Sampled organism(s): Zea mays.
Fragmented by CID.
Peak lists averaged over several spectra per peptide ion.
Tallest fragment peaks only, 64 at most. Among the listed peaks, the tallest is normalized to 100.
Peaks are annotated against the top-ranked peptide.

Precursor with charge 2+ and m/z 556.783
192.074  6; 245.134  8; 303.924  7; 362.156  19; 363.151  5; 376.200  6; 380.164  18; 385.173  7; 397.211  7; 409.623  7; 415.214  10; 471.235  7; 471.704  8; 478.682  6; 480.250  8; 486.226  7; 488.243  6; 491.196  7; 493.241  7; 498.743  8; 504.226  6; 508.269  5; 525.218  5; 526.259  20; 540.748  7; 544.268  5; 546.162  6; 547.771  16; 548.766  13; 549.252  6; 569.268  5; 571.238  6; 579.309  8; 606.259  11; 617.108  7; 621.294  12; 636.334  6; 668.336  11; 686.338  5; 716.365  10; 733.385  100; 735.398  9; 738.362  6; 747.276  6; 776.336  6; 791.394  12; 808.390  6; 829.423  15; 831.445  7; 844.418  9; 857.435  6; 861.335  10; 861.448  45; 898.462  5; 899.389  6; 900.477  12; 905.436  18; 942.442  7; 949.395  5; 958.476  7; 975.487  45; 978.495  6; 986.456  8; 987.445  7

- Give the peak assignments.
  {"b3-H2O": 362.156, "y3-NH3": 376.200, "b3": 380.164, "y4": 480.250, "y9^2": 488.243, "precursor-H2O^2": 547.771, "y5": 579.309, "y6": 636.334, "y7-NH3": 716.365, "y7": 733.385, "y8-NH3": 844.418, "y8": 861.448, "y9-NH3": 958.476, "y9": 975.487}

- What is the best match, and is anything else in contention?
  HNQPGVSAFR
Confidence: high, 99%
Close rivals: none in contention

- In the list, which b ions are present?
  b3.

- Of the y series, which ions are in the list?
  y4, y5, y6, y7, y8 and y9.

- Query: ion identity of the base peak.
  m/z: 733.385 | Ion: y7 | Description: the last 7 residues (PGVSAFR), charge 1+